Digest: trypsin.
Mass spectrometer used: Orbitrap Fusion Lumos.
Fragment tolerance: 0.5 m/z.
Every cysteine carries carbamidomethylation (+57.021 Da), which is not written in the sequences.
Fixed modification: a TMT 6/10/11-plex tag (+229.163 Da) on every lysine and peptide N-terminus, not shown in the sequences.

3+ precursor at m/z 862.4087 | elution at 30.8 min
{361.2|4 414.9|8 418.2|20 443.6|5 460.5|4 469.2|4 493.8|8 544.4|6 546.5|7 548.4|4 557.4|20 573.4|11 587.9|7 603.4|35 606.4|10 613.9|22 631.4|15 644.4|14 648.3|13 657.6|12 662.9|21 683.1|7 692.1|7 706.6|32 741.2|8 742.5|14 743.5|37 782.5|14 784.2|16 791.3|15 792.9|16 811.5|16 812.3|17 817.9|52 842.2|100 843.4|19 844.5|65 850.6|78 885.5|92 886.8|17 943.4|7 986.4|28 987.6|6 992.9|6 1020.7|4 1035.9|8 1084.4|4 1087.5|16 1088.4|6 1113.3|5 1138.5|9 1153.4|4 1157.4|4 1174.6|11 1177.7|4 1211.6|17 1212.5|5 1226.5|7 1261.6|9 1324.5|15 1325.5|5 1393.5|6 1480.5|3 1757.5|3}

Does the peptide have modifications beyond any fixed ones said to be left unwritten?
Yes. On the peptide: phosphorylation on S6.

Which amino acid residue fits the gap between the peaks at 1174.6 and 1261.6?
A residue mass of 87.0, that of serine (S), matches the observed gap of 87.0.

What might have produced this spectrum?
1. MVLAVS(+79.97)DGELSSTTGPQGQGEGR, 0.99

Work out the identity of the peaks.
842.2,b14-H2O(2+)
885.5,y9
850.6,b14(2+)
743.5,b5
603.4,y6
706.6,b11(2+)
986.4,y10
613.9,b10-H3PO4(2+)
662.9,b10(2+)
557.4,b9-H3PO4(2+)
418.2,y4
1211.6,b9
1087.5,y11
791.3,b13-H2O(2+)
631.4,y13(2+)
1324.5,b10
644.4,b4
657.6,b11-H3PO4(2+)
1174.6,y12
573.4,b3
606.4,b9(2+)
1261.6,y13
493.8,y10(2+)
414.9,y8(2+)
546.5,y5
587.9,y12(2+)
987.6,y10+i
544.4,y11(2+)
1088.4,y11+i
1325.5,b10+i
1212.5,b9+i
1177.7,b21(2+)
1020.7,b18(2+)
1157.4,b22-H3PO4(2+)
1084.4,b19(2+)

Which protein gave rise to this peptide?
Regulator of G-protein signaling 14 (RGS14, O43566), residues 15 to 37.

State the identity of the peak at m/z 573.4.
m/z 573.4 represents b3, namely the first 3 residues (MVL), charge 1+.